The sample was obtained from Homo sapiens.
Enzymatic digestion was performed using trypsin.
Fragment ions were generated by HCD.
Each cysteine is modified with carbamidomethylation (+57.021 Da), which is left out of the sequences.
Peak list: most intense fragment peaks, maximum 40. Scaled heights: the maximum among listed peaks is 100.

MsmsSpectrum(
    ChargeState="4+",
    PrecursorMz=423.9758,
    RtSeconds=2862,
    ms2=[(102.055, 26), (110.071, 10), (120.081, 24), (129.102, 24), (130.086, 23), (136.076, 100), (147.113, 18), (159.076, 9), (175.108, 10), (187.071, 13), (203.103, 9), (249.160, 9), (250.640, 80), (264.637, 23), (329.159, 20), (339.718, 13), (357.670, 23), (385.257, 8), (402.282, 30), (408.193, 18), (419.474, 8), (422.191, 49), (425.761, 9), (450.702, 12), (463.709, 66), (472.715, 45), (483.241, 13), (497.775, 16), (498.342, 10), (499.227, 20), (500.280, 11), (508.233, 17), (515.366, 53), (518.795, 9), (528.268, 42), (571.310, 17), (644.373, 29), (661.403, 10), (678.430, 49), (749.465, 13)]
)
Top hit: FRSHEGETAYIRVK
Posterior probability: 0.99
Modifications: none; Elemental formula: C75H117N23O22; Precursor mass error: -0.2 ppm; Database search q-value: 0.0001; Protein's organism: Homo sapiens; Neutral mass: 1691.874 Da
Ions assigned: 147.113 y1 | 402.282 y3 | 515.366 y4 | 678.430 y5 | 339.718 y5^2 | 749.465 y6 | 425.761 y7^2 | 518.795 y9^2 | 528.268 b4 | 264.637 b4^2 | 329.159 b5^2 | 357.670 b6^2 | 422.191 b7^2 | 472.715 b8^2 | 508.233 b9^2 | 483.241 b12^3 | 129.102 y1-H2O | 130.086 y1-NH3 | 385.257 y3-NH3 | 498.342 y4-NH3 | 661.403 y5-NH3 | 463.709 b8-H2O^2 | 499.227 b9-H2O^2 | 419.474 parent-H2O^4 | 159.076 int(EG-CO) | 187.071 int(EG) | 102.055 immonium E | 110.071 immonium H | 120.081 immonium F | 136.076 immonium Y